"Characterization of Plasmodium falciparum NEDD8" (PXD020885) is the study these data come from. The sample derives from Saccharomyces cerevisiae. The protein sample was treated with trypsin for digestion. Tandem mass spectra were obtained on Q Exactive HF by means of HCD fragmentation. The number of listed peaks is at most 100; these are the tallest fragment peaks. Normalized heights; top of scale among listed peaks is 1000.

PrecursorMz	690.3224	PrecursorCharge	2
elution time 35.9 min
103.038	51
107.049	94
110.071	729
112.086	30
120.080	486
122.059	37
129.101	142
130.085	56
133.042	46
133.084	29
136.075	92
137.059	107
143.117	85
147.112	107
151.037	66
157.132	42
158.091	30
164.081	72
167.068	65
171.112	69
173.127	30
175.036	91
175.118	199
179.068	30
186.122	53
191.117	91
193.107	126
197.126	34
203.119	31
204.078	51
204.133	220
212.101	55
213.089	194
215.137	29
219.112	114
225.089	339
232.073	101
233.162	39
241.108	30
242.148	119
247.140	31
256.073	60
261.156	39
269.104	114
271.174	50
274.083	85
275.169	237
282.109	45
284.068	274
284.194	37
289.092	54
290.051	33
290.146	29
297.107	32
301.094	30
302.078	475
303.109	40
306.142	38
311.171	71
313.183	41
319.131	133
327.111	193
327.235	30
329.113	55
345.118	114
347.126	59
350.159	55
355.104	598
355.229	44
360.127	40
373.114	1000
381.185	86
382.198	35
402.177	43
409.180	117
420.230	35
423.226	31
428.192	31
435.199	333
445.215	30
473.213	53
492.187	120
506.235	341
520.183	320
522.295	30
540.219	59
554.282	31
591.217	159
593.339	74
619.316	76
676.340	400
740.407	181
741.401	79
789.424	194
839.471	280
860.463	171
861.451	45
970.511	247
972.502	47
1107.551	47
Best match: C(+39.99)GTAFALGIAC(+57.02)AGK
ID confidence: 0.70
Identified fragments:
373.11: b4
355.10: b4-H2O
120.08: immonium F
302.08: b3
676.34: y7
506.24: y5
435.20: y4
520.18: b5
284.07: b3-H2O
275.17: y3
204.13: y2
789.42: y8
860.46: y9
591.22: b6
129.10: y1-H2O
492.19: a5
242.15: ALG internal
219.11: AF internal
345.12: a4
147.11: y1
232.07: AC(+57.02) internal
191.12: AF-CO internal
274.08: a3
143.12: LG-CO internal
619.32: y6
171.11: LG internal
130.09: y1-NH3
289.09: C(+57.02)AG internal
186.12: y2-H2O
204.08: AC(+57.02)-CO internal
133.04: immonium C(cam)
355.23: ALGI internal
402.18: GIAC(+57.02) internal
303.11: AC(+57.02)A internal
284.19: LGI internal
290.15: AFA internal